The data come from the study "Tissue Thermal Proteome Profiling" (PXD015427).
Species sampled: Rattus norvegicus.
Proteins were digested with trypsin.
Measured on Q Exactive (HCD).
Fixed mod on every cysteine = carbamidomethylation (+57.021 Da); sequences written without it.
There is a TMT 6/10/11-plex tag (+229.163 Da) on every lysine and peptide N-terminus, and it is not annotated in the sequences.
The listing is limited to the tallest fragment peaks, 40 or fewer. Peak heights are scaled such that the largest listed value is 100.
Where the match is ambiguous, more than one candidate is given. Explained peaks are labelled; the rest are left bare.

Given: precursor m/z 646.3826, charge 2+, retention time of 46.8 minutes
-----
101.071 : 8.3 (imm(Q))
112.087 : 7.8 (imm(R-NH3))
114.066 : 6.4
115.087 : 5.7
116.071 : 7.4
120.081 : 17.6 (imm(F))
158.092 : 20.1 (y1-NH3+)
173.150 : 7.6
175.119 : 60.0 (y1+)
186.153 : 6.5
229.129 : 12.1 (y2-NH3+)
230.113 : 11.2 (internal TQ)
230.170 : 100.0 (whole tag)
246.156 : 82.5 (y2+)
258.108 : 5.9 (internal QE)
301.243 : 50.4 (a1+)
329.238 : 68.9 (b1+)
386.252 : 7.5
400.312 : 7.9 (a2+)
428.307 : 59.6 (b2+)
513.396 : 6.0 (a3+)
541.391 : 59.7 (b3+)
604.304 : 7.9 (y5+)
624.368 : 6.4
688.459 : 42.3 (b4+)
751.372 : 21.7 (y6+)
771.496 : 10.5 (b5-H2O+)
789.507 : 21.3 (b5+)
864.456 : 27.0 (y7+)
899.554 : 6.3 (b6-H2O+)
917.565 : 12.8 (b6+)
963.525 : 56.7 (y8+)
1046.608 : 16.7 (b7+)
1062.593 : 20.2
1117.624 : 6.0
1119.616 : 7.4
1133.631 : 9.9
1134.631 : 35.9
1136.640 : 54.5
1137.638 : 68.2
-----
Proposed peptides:
#1 VVIFTQEAR, probability 0.99
Modified residues: only the fixed ones; Molecular formula: C56[13C]4H99N14[15N]O16; Theoretical neutral mass: 1290.7499 Da; Precursor mass error: +0.6 ppm; Order not shown by the fragments: none